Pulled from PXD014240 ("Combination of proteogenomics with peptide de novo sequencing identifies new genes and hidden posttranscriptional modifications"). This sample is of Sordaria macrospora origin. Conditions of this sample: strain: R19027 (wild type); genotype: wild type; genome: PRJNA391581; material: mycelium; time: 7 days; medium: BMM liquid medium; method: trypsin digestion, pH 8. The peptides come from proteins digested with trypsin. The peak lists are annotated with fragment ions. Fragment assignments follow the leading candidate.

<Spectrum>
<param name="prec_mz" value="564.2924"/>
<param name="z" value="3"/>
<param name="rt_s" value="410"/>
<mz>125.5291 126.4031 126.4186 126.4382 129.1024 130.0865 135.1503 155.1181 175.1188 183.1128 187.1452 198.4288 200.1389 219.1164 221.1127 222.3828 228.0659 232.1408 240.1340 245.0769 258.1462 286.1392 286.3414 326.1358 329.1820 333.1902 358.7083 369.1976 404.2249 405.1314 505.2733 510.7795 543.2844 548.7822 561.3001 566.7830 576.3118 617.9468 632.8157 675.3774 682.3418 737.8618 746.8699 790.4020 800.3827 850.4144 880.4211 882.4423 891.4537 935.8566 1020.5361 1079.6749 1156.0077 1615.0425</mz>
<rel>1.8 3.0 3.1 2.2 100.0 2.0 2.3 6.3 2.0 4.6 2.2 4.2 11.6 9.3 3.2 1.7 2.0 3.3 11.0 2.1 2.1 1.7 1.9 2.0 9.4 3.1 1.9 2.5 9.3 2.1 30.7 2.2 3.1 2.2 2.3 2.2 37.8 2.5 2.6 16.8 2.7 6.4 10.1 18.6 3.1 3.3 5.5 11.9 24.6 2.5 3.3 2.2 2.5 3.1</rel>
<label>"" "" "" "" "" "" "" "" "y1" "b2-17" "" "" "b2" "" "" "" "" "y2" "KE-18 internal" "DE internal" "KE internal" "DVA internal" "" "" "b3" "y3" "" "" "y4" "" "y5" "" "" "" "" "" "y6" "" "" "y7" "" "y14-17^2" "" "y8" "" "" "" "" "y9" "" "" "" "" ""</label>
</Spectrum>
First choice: AKEVDEKTDVATATGR (0.99)
Modified residues: none
Formula: C69H119N21O28
Monoisotopic mass: 1689.8533 Da
Mass error: +1.2 ppm
Share of listed intensity explained: 47%
Bonds covered: 11 of 15
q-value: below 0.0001
Residues whose order the peaks leave open: A1-K2, V4-K7